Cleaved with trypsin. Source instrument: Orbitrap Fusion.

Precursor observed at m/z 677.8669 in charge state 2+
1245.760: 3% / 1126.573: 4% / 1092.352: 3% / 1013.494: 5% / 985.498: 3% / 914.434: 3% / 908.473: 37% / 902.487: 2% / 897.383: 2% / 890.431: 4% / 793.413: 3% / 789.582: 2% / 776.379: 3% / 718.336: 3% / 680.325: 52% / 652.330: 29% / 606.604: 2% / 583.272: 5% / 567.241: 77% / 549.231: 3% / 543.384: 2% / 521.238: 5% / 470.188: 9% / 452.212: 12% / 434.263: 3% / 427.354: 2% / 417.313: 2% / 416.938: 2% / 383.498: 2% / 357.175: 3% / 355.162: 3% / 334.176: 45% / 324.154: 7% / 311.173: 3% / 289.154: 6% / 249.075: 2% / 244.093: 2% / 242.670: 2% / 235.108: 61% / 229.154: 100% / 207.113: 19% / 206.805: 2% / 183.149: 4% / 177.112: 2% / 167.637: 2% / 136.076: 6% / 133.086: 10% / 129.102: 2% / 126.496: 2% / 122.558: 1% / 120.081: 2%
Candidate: SFVIPPEQDIPI (0.90)
Chemical formula: C64H99N13O19; Calculated monoisotopic mass: 1353.7180 Da; Intensity explained: 78%; Bond coverage: 5 of 11; Order taken from the database: S1-F2, P5-D9, P11-I12
Annotated peaks:
229.15,y2
567.24,PPEQD internal
235.11,b2
680.33,PPEQDI internal
334.18,b3
908.47,y8
207.11,a2
452.21,PPEQ internal
470.19,PEQD internal
324.15,PPE internal
583.27,PEQDI internal
1013.49,b9
1126.57,b10
985.50,a9
793.41,y7-H2O
355.16,PEQ internal
357.18,QDI internal
244.09,QD internal
120.08,immonium F